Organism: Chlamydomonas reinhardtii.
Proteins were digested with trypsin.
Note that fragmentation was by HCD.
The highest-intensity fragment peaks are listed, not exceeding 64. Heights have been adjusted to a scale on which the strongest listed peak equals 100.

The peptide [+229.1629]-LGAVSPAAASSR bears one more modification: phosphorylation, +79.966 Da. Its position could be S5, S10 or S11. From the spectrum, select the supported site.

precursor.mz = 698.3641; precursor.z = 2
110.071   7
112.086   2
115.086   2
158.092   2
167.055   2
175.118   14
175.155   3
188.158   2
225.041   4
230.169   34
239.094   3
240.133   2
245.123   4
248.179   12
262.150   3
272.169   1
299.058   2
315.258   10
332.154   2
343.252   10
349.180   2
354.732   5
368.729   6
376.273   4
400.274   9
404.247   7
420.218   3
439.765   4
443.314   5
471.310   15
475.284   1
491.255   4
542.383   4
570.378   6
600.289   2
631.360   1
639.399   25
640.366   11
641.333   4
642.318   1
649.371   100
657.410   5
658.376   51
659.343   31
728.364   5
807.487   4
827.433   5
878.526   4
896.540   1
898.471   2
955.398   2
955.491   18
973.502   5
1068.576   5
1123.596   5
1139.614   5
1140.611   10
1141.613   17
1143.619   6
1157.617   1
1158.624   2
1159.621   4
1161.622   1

The observation of y4 at 420.218, y5 at 491.255 and y7 at 659.343 is consistent with S5 and inconsistent with S10. Ion(s) y4 at 420.218, y5 at 491.255 and y7 at 659.343: match for S5, no match for S11. S5 is the modified position, so the peptide reads [+229.1629]-LGAVS[+79.9663]PAAASSR.

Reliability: secure
Annotated peaks:
649.371,prec-H3PO4(2+)
230.169,tag ion
659.343,y7
639.399,b5-H3PO4
955.491,y11-H3PO4
471.310,b3
175.118,y1
343.252,b1
315.258,a1
400.274,b2
570.378,b4
443.314,a3
827.433,y9-H3PO4
728.364,y8-H3PO4
807.487,b7-H3PO4
878.526,b8-H3PO4
641.333,y7-H2O
245.123,y2-NH3
491.255,y5
542.383,a4
420.218,y4
262.150,y2
332.154,y3-NH3
112.086,imm. R-NH3
898.471,y10-H3PO4
158.092,y1-NH3
240.133,int PAA
349.180,y3
642.318,y7-NH3